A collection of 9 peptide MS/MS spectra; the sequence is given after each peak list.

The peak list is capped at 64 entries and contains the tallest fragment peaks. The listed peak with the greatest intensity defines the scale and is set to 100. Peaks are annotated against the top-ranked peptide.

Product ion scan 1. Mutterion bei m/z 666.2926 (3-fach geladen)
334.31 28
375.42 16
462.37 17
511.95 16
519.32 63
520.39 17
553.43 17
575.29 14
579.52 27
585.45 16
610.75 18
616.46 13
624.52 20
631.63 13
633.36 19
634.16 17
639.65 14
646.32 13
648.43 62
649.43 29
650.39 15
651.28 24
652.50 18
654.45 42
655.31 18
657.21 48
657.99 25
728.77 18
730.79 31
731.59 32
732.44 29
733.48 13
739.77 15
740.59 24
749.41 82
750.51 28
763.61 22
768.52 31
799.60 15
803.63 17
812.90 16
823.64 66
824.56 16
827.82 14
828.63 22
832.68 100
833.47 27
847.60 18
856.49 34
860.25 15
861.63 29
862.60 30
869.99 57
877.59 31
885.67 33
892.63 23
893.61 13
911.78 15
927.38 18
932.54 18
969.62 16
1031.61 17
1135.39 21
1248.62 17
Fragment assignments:
334.31,b2
375.42,y6++
462.37,y3
511.95,y8++
519.32,y4
520.39,y4 isotope
633.36,y10++
648.43,y5
649.43,y5 isotope
749.41,y6
750.51,y6 isotope
768.52,b12++
832.68,y13++
861.63,b13++
862.60,y7
1248.62,b9
Putative peptide: FWPDWNEC(+57.02)ITEGWTR
Confidence in the match: near certain, 99%
Modified residues: carbamidomethylation on C8

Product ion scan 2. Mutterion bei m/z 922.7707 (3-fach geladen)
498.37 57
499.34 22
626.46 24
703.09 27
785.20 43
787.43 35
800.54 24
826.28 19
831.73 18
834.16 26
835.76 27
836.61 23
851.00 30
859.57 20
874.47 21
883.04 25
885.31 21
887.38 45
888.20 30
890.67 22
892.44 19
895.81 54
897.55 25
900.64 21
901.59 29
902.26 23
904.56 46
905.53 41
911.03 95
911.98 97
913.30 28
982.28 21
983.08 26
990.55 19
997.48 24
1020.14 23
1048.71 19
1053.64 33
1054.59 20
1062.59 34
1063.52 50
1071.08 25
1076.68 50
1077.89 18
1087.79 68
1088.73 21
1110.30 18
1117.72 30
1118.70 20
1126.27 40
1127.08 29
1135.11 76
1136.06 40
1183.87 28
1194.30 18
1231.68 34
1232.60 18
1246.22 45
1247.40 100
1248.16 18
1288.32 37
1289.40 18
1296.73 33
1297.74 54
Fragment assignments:
498.37,y4
499.34,y4 isotope
626.46,y5
826.28,b14++
887.38,y7
888.20,y7 isotope
997.48,b17++
1053.64,y17++
1071.08,b18++
1135.11,b19++
1183.87,b20++
1246.22,y21++
1247.40,y10
1296.73,b22++
Putative peptide: QFC(+57.02)GPARPFVMDIMDNNM(+15.99)QPLIR
Confidence in the match: very likely, 90%
Modified residues: carbamidomethylation on C3 and oxidation on M18

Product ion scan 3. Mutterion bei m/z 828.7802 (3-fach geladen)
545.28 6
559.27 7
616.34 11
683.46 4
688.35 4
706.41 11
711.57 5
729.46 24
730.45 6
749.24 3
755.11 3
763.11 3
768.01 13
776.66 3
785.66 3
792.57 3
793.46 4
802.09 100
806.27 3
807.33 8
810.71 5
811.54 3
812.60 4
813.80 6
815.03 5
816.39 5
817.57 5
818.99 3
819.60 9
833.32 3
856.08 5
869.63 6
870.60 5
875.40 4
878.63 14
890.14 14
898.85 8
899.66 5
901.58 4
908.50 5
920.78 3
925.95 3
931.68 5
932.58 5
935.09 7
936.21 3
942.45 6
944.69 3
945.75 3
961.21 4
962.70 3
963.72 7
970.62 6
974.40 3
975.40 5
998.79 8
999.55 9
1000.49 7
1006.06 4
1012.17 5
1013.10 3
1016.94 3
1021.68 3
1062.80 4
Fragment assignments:
545.28,y5
616.34,y6
683.46,b7
729.46,y7
730.45,y7 isotope
878.63,b17++
942.45,y9
999.55,y10
1000.49,y10 isotope
Putative peptide: LKEGAAINQSLSC(+57.02)LGNVIAALADR
Confidence in the match: very likely, 90%
Modified residues: carbamidomethylation on C13

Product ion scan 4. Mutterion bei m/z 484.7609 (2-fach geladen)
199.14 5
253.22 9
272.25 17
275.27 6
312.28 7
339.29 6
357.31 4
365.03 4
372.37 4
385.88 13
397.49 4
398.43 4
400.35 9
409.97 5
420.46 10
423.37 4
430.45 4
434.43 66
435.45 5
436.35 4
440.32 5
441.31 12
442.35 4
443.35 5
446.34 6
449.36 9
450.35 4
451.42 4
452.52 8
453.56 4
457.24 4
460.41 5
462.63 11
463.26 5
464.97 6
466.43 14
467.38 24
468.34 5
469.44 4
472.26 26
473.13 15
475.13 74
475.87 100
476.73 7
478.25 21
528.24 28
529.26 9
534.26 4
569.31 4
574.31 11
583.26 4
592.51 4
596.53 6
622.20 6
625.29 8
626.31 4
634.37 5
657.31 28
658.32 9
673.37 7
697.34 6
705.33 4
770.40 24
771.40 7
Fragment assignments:
199.14,b2
272.25,y2
312.28,b3
385.88,y6++
400.35,y3
434.43,y7++
441.31,b4
442.35,b4 isotope
475.87,p-H2O++
528.24,y4
529.26,y4 isotope
569.31,b5
657.31,y5
658.32,y5 isotope
697.34,b6
770.40,y6
771.40,y6 isotope
Putative peptide: TPLEQQPR
Confidence in the match: near certain, 99%
Modified residues: none

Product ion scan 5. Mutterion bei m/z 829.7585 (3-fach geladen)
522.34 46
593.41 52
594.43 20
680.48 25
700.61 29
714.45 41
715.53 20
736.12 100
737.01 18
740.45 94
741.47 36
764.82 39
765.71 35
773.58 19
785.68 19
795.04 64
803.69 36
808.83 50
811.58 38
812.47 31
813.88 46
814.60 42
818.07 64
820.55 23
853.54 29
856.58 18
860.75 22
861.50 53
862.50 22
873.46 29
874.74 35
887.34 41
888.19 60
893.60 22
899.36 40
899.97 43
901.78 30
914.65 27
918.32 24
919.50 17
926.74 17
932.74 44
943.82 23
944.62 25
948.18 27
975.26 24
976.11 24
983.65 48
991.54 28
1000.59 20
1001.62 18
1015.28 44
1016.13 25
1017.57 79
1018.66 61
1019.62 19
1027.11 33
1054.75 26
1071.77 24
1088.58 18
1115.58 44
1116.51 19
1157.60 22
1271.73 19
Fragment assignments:
522.34,y4
593.41,y5
594.43,y5 isotope
700.61,y12++
714.45,b6
715.53,b6 isotope
736.12,y13++
740.45,y6
741.47,y6 isotope
785.68,y14++
813.88,y15++
818.07,b15++
853.54,y7
861.50,b7
862.50,b7 isotope
874.74,b16++
887.34,y16++
948.18,b17++
983.65,b18++
1017.57,b9
1018.66,b9 isotope
1027.11,b19++
1088.58,b10
1115.58,y9
1116.51,y9 isotope
1271.73,y11
Putative peptide: DKEDLLFGVAQGVDM(+15.99)IFASFIR
Confidence in the match: near certain, 99%
Modified residues: oxidation on M15

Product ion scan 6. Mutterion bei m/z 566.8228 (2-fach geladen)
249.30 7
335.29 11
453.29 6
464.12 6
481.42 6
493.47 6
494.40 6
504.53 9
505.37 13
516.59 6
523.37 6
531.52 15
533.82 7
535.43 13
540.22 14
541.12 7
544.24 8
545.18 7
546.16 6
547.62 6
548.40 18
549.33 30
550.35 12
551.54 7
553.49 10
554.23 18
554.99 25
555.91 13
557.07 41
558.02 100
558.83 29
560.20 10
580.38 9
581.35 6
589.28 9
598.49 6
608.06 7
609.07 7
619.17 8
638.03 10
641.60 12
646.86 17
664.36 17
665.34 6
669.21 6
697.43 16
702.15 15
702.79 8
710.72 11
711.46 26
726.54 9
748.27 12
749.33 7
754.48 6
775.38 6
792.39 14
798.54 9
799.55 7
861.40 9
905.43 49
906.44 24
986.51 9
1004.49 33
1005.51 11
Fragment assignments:
335.29,b6++ or y3
453.29,y8++
464.12,y4
558.02,p-H2O++
560.20,y5-NH3
664.36,y6
665.34,y6 isotope
775.38,y7-NH3
792.39,y7
798.54,b7
905.43,y8
906.44,y8 isotope
986.51,b9
1004.49,y9
1005.51,y9 isotope
Putative peptide: KVLQSLEGMK
Confidence in the match: near certain, 99%
Modified residues: none

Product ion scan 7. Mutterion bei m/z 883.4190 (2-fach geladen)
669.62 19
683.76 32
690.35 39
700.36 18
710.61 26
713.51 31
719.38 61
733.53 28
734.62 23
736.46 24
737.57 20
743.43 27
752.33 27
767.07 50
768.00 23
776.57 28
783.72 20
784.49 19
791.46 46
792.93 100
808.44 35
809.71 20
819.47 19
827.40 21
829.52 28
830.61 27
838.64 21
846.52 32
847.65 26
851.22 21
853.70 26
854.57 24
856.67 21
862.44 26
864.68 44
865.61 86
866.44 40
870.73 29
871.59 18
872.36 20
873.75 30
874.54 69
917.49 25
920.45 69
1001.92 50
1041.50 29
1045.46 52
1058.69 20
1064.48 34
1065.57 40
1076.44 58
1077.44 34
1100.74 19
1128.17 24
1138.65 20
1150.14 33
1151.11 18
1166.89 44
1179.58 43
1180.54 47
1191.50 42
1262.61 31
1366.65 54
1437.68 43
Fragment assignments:
690.35,y5 or b6
791.46,y6
846.52,b8
874.54,p-H2O++
920.45,y7
1076.44,y9
1077.44,y9 isotope
1191.50,y10
1262.61,y11
Putative peptide: LFNEADGVETWIDEK
Confidence in the match: very likely, 90%
Modified residues: none

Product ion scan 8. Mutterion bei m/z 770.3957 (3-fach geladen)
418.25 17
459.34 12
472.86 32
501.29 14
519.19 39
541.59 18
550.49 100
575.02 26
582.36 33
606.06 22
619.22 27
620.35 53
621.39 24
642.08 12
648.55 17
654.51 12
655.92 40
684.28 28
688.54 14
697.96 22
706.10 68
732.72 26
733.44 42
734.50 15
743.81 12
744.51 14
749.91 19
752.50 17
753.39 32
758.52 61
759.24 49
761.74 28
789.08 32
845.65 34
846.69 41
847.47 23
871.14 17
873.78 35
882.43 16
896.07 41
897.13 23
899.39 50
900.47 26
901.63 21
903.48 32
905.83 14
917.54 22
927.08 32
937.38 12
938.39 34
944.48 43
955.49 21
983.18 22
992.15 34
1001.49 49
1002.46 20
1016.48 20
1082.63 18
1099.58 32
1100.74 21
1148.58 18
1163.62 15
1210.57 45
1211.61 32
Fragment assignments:
418.25,y3
501.29,y4-H2O
519.19,y4
550.49,y10++
606.06,b11++
620.35,y5
621.39,y5 isotope
654.51,b12++
706.10,y13++
732.72,b14++
733.44,y6
734.50,y6 isotope
789.08,b15++
845.65,b16++
846.69,y7
871.14,y16++
882.43,b8-NH3
896.07,b17++
899.39,b8
900.47,b8 isotope
903.48,y8
992.15,y18++
1099.58,y10
1100.74,y10 isotope
1210.57,b11
1211.61,b11 isotope
Putative peptide: NIVNQSNEPDVPVGLLTTENR
Confidence in the match: near certain, 99%
Modified residues: none

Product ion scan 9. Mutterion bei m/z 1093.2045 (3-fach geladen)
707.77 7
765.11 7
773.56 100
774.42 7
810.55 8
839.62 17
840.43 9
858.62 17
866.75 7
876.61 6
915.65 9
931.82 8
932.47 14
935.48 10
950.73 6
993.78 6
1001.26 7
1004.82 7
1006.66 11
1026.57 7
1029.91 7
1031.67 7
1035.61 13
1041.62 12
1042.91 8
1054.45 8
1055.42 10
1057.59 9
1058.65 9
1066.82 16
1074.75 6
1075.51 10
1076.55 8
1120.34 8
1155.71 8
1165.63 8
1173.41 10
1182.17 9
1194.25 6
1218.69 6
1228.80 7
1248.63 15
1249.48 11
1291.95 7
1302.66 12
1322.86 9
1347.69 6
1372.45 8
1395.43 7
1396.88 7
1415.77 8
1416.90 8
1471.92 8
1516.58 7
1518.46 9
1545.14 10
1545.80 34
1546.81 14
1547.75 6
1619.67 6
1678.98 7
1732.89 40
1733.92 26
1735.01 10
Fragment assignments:
810.55,b16++
858.62,y16++
915.65,b18++ or b9
931.82,y17++
935.48,y8
1006.66,b20-H2O++ or y9
1182.17,y22++
1248.63,y11
1249.48,y11 isotope
1302.66,b13
1347.69,y12
1415.77,b14
1416.90,b14 isotope
1545.80,y14
1546.81,y14 isotope
1732.89,b17
1733.92,b17 isotope
Putative peptide: AITGELGC(+57.02)LSVSNIFGIPTVQNAFDEEGNPK
Confidence in the match: very likely, 90%
Modified residues: carbamidomethylation on C8

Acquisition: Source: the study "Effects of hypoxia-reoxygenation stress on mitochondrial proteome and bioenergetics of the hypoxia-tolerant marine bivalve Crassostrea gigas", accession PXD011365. This one is from Magallana gigas. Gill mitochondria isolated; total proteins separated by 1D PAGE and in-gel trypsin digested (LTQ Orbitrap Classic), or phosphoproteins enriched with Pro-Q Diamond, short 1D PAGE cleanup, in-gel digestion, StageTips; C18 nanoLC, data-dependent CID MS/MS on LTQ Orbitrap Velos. Proteins were digested with trypsin. Expect fragment mass errors of up to 0.5 m/z.